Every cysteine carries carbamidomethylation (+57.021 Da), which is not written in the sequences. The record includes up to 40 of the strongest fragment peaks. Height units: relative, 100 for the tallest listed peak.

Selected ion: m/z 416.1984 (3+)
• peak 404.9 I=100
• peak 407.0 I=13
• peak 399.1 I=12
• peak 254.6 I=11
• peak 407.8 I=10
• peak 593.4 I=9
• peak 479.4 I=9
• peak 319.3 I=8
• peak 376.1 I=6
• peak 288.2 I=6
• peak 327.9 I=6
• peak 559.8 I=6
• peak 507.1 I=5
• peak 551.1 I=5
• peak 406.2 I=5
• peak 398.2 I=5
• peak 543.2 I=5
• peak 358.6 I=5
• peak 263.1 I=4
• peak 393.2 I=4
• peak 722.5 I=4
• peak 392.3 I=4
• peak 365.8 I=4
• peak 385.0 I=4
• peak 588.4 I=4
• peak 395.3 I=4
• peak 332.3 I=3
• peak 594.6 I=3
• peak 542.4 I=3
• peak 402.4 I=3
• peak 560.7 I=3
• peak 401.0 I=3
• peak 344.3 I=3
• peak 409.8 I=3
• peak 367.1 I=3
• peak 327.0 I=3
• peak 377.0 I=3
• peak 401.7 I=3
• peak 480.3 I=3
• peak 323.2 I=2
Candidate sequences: {"KGHSDENFNAK": "99%"}
Modified residues: none
Monoisotopic mass: 1245.5738 Da
Explained intensity: 13%
Bonds covered: 5 of 10
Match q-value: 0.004
Source protein: Probable helicase senataxin (Setx, A2AKX3)
Location: 1963-1973
Measured neutral mass: 1245.573 Da
What each peak is: 323.2 is b3, 332.3 is y3, 392.3 is b4-H2O, 479.4 is y4, 480.3 is y4 13C, 593.4 is y5, 594.6 is y5 13C, 722.5 is y6

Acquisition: Sample species: Mus musculus. Conditions of this sample: strain: Neuro2A; material: cells; extract: anti-FLAG immunoprecipitate, SDS-PAGE. Proteolytic enzyme: trypsin. Acquisition instrument: LTQ Orbitrap. The fragment scans are low resolution (about ±0.5 m/z).